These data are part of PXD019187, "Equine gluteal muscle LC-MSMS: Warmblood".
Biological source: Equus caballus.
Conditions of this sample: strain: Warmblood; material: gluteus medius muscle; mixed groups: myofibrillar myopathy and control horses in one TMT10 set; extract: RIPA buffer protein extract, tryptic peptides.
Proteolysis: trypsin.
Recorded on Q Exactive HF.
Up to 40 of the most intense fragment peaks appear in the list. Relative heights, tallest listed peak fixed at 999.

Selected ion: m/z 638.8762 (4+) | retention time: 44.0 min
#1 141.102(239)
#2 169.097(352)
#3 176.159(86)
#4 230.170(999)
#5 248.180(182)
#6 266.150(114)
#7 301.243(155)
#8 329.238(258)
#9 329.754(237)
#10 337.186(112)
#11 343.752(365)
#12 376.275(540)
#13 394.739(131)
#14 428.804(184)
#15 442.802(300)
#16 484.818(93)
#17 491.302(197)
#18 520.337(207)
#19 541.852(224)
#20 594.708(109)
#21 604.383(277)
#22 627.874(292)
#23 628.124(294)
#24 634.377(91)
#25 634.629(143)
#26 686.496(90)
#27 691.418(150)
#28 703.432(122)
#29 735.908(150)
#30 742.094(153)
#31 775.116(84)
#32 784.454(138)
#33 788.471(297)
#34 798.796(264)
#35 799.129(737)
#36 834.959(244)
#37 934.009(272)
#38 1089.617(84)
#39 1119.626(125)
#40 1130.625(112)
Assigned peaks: 376.275: y_1 +K(+229.16) | 491.302: y_2 +D | 604.383: y_3 +L | 691.418: y_4 +S | 788.471: y_5 +P | 394.739: y_5++ | 1130.625: y_9 | 735.908: y_12++ +PSR | 834.959: y_14++ +PT | 934.009: y_16++ +PT | 742.094: y_17+++ +K(+229.16) | 329.238: b_1 +(+229.16)-V | 686.496: b_2 +K(+229.16) | 343.752: b_2++ | 442.802: b_4++ +PT | 541.852: b_6++ +PT | 703.432: b_9-NH3++ | 301.243: a_1 | 634.377: precursor-H2O++++ | 634.629: precursor-NH3++++ | 230.170: intact tag
Call: (+229.16)-VK(+229.16)PTPTPSRPSGTPSLDK(+229.16), probability 99%
Calculated mass: 2551.4942 Da
Intensity explained: 57%
Bond coverage: 10 of 17
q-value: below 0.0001
Source protein: Microtubule-associated protein (MAP4, A0A3Q2LJQ0)
Residues: 1958-1975
Neutral mass: 2551.476 Da